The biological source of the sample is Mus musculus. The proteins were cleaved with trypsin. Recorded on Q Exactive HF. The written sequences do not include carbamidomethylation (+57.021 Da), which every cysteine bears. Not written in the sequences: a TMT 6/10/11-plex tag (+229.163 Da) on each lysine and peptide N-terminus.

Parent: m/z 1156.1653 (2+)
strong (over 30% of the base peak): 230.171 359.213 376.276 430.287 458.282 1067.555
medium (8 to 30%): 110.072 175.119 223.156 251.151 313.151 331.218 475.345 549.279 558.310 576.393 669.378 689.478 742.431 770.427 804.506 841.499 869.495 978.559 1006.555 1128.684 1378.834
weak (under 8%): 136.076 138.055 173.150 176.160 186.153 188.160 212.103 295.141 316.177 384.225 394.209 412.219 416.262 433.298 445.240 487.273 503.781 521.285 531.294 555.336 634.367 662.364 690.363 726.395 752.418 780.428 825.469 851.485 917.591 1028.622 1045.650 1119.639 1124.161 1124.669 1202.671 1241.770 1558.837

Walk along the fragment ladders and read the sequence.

The precursor ion at m/z 1156.1653 carries charge 2+, so its neutral mass is 2310.316 Da.

Stepping through the y ions from the C-terminus, beginning from water plus a proton (19.018):
y1 376.276: +357.258 = K(+229.16)
y2 475.345: +99.069 = V
y3 576.393: +101.048 = T
y4 689.478: +113.085 = L/I
y5 804.506: +115.028 = D
y6 917.591: +113.085 = L/I
y7 1045.650: +128.059 = Q
Last y ion to whole peptide (MH+): 1265.67 = a stretch of undetermined residues

In the b series, reading runs from the N-terminus and begins at a proton (1.007):
b1 359.213: +358.206 = E with the terminal +229.16
b2 458.282: +99.069 = V
b3 555.336: +97.054 = P
b4 669.378: +114.042 = N
b5 770.427: +101.049 = T
b6 869.495: +99.068 = V
b7 1006.555: +137.060 = H
b8 1119.639: +113.084 = L/I

Across the two ladders, b 1119.639 to the complement of y 1045.650: 147.04 = M(+15.99)

Calculated mass 2310.302 Da; matched peptide EVPNTVHLM(ox)QLDITVK. The steps do not tell L from I, so the letters chosen there are not shown by the ladders.

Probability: 0.99
Identified fragments:
y1	376.276
y2	475.345
y3	576.393
y4	689.478
y5	804.506
y6	917.591
y7	1045.650
b1	359.213
b2	458.282
b3	555.336
b4	669.378
b5	770.427
b6	869.495
b7	1006.555
b8	1119.639
y7-NH3	1028.622
y8-CH4SO	1128.684
y9-CH4SO	1241.770
y10-CH4SO	1378.834
b5-H2O	752.418
b6-H2O	851.485
b9-CH4SO	1202.671
b12-CH4SO	1558.837
a1	331.218
a2	430.287
a5	742.431
a6	841.499
a7	978.559
prec-CH4SO^2	1124.161
internal-PN	212.103
internal-HL-CO	223.156
internal-HL	251.151
internal-PNT-H2O	295.141
internal-PNT	313.151
internal-VPNT	412.219
internal-PNTVH	549.279
internal-PNTVHL	662.364
immonium H	110.072
tag ion	230.171
prec-CH4SO^2+i	1124.669